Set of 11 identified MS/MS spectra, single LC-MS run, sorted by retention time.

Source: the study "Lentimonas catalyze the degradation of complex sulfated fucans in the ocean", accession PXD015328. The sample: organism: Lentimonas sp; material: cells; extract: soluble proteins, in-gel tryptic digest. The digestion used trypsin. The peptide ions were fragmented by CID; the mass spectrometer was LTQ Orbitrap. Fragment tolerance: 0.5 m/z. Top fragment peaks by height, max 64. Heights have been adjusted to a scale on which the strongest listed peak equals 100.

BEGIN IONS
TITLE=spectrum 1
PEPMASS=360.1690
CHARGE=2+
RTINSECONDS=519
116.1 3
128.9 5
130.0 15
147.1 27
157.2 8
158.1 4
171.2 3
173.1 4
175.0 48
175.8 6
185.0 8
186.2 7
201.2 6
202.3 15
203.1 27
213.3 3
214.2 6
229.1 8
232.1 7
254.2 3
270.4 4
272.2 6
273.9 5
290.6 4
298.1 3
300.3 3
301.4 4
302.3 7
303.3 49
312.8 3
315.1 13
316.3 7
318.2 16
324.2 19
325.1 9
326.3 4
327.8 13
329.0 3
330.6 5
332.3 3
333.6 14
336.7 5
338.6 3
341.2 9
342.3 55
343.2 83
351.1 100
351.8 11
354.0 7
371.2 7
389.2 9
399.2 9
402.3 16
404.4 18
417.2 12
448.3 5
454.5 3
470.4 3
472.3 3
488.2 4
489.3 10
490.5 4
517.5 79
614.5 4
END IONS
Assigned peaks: 351.1 parent-H2O^2, 517.5 y5, 303.3 y3, 175.0 a2 or y1, 203.1 b2, 402.3 y4, 318.2 b3, 417.2 b4, 389.2 a4, 399.2 b4-H2O, 157.2 y1-H2O, 214.2 y2-H2O, 488.2 b5
What it could be: {"SDDVAGR": "99%"}

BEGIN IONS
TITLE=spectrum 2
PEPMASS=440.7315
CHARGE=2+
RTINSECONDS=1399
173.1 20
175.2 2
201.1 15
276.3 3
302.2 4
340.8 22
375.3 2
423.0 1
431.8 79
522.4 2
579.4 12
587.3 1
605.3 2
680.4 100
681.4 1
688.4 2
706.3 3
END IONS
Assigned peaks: 680.4 y6, 431.8 parent-H2O^2, 340.8 y6^2, 173.1 a2, 201.1 b2, 579.4 y5, 302.2 b3, 276.3 y2, 706.3 b7, 375.3 y3, 175.2 y1, 605.3 b6, 688.4 b7-H2O, 681.4 y6 13C, 587.3 b6-H2O
What it could be: {"TVTGM(ox)VTR": "99%"}

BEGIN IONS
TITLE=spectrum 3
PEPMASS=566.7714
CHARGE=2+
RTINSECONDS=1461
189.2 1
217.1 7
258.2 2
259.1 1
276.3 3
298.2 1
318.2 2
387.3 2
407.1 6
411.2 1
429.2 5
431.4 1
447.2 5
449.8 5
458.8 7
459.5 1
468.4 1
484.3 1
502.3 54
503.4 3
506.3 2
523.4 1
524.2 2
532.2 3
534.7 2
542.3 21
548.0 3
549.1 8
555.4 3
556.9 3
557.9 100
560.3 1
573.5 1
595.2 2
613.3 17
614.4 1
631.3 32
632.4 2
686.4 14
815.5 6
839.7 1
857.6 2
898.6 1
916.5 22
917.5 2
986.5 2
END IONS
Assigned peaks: 557.9 parent-H2O^2, 502.3 y4, 631.3 b6, 916.5 y8, 542.3 b5-H2O, 613.3 b6-H2O, 686.4 y6, 217.1 b2, 458.8 y8^2, 815.5 y7, 449.8 y8-H2O^2, 447.2 b4, 429.2 b4-H2O, 503.4 y4 13C, 532.2 a5, 276.3 y2, 555.4 y5-H2O, 632.4 b6 13C, 318.2 b3, 917.5 y8 13C, 986.5 b9, 614.4 b6-H2O 13C
What it could be: {"SETELAPEEK": "99%"}

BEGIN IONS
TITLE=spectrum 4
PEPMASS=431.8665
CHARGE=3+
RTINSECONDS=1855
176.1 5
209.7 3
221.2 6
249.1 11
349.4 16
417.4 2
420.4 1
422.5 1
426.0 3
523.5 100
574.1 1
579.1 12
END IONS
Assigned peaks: 523.5 y9^2, 349.4 y9^3, 249.1 b2, 221.2 a2, 426.0 parent-H2O^3, 209.7 y3^2
What it could be: {"FTPDENGDSRR": "90%"}

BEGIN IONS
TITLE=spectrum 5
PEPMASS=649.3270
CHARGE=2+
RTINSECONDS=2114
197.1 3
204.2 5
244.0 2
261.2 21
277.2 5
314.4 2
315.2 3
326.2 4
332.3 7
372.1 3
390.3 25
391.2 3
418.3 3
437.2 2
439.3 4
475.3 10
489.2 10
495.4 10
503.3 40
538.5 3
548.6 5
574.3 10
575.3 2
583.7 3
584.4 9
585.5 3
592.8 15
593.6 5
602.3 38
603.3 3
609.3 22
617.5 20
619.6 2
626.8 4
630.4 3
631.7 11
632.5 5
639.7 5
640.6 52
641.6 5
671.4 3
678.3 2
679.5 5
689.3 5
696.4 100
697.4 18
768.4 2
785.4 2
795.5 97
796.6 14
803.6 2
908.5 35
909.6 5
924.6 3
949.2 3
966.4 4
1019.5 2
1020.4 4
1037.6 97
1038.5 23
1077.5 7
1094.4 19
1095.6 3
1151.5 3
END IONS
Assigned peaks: 696.4 y6, 795.5 y7, 1037.6 y9, 640.6 parent-H2O^2, 503.3 b4, 602.3 b5, 908.5 y8, 390.3 b3, 1038.5 y9 13C, 609.3 y5, 261.2 b2, 697.4 y6 13C, 592.8 y10^2, 796.6 y7 13C, 475.3 a4, 495.4 y4, 574.3 a5, 1077.5 b9-NH3, 332.3 y3, 689.3 b6, 909.6 y8 13C, 204.2 y2, 966.4 b8, 1020.4 y9-NH3, 372.1 b3-H2O, 671.4 b6-H2O, 1151.5 b10, 603.3 b5 13C, 391.2 b3 13C, 315.2 y3-NH3, 785.4 b7-H2O, 1019.5 y9-H2O, 803.6 b7, 678.3 y6-H2O, 314.4 y3-H2O
What it could be: {"IM(ox)EIVSNYQGK": "99%"}

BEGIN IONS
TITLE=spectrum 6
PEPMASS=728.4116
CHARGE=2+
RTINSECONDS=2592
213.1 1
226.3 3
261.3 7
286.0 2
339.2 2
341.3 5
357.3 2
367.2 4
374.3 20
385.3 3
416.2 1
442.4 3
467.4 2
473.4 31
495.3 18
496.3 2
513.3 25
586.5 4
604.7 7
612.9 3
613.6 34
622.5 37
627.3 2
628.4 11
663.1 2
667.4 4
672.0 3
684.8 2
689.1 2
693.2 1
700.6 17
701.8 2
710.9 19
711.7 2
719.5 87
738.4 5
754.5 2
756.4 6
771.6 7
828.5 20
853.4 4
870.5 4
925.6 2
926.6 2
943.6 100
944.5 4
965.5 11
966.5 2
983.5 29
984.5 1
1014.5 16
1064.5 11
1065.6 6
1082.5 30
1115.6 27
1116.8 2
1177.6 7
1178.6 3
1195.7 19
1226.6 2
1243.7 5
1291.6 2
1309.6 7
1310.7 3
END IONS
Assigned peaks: 943.6 y9, 719.5 parent-H2O^2, 622.5 y12^2, 613.6 y12-H2O^2, 473.4 y4, 1082.5 b11, 983.5 b10, 1115.6 y11, 513.3 b5, 374.3 y3, 828.5 y8, 1195.7 b12, 495.3 b5-H2O, 700.6 y6, 1014.5 y10, 965.5 b10-H2O, 1064.5 b11-H2O, 628.4 b6, 1309.6 b13, 771.6 y7, 1177.6 b12-H2O, 261.3 y2, 756.4 b8, 1243.7 y12, 738.4 b8-H2O, 341.3 b3, 944.5 y9 13C, 667.4 b7-H2O, 586.5 y5, 870.5 b9, 853.4 b9-NH3, 1310.7 b13 13C, 672.0 y13^2, 442.4 b4, 357.3 y3-NH3, 984.5 b10 13C
What it could be: {"IVQTADGANIVLNK": "99%"}

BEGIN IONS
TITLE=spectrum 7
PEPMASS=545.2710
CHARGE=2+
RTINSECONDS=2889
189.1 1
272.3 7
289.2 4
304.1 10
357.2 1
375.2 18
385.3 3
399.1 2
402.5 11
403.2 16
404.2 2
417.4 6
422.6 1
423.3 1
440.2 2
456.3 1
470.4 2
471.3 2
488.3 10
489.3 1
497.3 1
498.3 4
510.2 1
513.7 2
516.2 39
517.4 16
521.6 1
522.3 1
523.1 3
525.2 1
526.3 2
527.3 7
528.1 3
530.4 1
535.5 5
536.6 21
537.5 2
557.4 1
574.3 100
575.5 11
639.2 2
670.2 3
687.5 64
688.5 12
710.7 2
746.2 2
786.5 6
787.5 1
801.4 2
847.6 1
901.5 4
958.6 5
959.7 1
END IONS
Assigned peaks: 574.3 y5, 687.5 y6, 516.2 b5, 536.6 parent-H2O^2, 375.2 a4, 403.2 b4, 688.5 y6 13C, 575.5 y5 13C, 402.5 y3, 304.1 b3, 488.3 a5, 272.3 y2-NH3, 786.5 y7, 958.6 y9, 498.3 b5-H2O, 289.2 y2, 901.5 y8, 404.2 b4 13C, 959.7 y9 13C, 787.5 y7 13C
What it could be: {"MGDVIGDLNR": "99%"}

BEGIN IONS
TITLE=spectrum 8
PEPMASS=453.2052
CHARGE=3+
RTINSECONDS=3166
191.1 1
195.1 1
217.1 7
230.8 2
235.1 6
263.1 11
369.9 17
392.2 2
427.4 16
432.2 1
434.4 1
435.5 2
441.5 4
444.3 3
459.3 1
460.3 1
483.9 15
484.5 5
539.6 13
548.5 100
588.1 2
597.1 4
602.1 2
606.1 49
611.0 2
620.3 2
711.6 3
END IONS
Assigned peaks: 548.5 y8^2, 606.1 y9^2, 369.9 y5^2, 427.4 y6^2, 483.9 y7^2, 539.6 y8-H2O^2 or y8-NH3^2, 263.1 b2, 235.1 a2, 620.3 b5
What it could be: {"FDELDYDRER": "99%"}

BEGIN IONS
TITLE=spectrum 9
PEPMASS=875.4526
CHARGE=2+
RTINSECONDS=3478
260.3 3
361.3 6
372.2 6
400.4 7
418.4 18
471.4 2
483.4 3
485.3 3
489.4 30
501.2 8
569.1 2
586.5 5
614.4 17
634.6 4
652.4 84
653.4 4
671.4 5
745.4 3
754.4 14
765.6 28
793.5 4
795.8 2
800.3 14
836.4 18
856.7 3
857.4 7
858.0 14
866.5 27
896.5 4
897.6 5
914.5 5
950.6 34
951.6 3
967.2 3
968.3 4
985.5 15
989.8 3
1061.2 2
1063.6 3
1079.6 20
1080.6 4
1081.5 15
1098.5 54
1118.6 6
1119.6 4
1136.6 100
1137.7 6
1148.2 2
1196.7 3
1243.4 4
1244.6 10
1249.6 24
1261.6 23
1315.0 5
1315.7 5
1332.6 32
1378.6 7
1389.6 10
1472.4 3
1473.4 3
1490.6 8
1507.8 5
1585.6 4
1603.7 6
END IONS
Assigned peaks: 1136.6 y11, 652.4 y6, 1098.5 b10, 950.6 y9, 1332.6 b12, 489.4 y5, 765.6 y7, 866.5 parent-H2O^2, 1249.6 y12, 1261.6 b11, 1079.6 y10, 418.4 y4, 836.4 y8, 614.4 b5, 1081.5 b10-NH3, 985.5 b9, 754.4 y14^2, 800.3 b7, 1389.6 b13, 1244.6 b11-NH3, 501.2 b4, 1490.6 b14, 1378.6 y13, 400.4 y4-H2O, 1118.6 y11-H2O, 1603.7 b15, 1137.7 y11 13C, 361.3 y3, 372.2 b3, 914.5 b8, 586.5 a5, 1507.8 y14, 671.4 b6, 1315.7 b12-NH3, 968.3 b9-NH3, 1243.4 b11-H2O, 896.5 b8-H2O, 951.6 y9 13C, 483.4 b4-H2O, 260.3 y2, 569.1 y11^2
What it could be: {"IEEELGENAIYAGTLK": "99%"}

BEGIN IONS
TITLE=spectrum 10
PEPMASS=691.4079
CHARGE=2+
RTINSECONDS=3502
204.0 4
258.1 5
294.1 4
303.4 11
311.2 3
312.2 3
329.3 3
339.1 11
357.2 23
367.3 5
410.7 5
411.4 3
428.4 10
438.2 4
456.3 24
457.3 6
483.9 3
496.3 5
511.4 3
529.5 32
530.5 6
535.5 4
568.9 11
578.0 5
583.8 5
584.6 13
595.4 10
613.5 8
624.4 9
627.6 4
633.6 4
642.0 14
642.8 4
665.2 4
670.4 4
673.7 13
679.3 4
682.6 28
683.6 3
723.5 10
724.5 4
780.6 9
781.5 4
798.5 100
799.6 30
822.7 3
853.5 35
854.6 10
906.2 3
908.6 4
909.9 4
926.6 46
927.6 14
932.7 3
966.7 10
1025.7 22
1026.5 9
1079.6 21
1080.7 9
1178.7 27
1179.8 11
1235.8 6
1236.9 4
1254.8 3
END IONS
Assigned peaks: 798.5 y8, 926.6 y9, 853.5 b9, 529.5 y5, 799.6 y8 13C, 682.6 parent-H2O^2, 1178.7 b12, 456.3 b5, 357.2 b4, 1025.7 y10, 1079.6 b11, 927.6 y9 13C, 642.0 y13^2, 303.4 y3, 339.1 b4-H2O, 1179.8 b12 13C, 568.9 y11-H2O^2, 854.6 b9 13C, 966.7 b10, 780.6 y8-H2O, 1080.7 b11 13C, 1026.5 y10 13C, 613.5 y12^2, 1235.8 b13, 530.5 y5 13C, 457.3 b5 13C, 578.0 y11^2, 908.6 y9-H2O, 1236.9 b13 13C, 204.0 y2, 438.2 b5-H2O, 329.3 a4, 511.4 y5-H2O
What it could be: {"VGAEVKPGDILVGK": "99%"}

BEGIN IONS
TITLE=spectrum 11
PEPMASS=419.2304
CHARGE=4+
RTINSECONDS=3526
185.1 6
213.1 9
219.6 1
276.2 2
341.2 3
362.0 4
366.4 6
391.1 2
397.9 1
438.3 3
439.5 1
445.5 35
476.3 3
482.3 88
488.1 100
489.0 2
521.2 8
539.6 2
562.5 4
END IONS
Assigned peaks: 488.1 y15^3, 445.5 y14^3, 213.1 b2, 521.2 y16^3, 185.1 a2, 562.5 b12^2, 438.3 y4, 276.2 y5^2, 439.5 y4 13C
What it could be: {"IVQGAKPGEGGELPGHK": "90%"}